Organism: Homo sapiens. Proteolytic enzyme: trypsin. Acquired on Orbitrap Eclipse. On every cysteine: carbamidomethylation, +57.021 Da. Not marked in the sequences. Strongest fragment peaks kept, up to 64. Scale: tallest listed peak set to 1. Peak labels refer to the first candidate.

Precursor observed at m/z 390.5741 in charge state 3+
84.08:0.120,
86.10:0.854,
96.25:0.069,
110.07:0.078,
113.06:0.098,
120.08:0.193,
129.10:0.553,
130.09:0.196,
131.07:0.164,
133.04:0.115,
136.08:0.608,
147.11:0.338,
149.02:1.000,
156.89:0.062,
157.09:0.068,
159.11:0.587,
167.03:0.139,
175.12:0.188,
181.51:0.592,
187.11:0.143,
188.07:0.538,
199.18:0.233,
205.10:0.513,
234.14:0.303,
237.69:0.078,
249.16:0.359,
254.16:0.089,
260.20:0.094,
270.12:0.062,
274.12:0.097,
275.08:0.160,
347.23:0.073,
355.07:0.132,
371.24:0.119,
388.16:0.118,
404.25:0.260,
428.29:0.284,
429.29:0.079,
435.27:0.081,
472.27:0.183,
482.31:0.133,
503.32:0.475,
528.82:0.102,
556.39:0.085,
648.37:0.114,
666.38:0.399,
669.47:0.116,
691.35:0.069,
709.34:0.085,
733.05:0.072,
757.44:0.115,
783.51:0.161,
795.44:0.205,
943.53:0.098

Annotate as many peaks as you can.
m/z 147.11: y1+ +K
m/z 260.20: y2+ +L
m/z 428.29: y4+ +PA
m/z 556.39: y5+ +K
m/z 669.47: y6+ +L
m/z 783.51: y7+ +N
m/z 943.53: y8+ +C
m/z 472.27: y8++
m/z 528.82: y9++ +I
m/z 129.10: y1-H2O+
m/z 130.09: y1-NH3+
m/z 199.18: a2+
m/z 388.16: ICN internal
m/z 84.08: imm(K-NH3)
m/z 86.10: imm(L/I)
m/z 133.04: imm(C(cam))

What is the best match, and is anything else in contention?
* IICNLKPALK [99%]

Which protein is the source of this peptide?
Mediator of RNA polymerase II transcription subunit 23 (MED23, Q9ULK4), residues 1317 to 1326.

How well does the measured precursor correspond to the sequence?
Theoretical m/z 390.5740; mass error +0.2 ppm.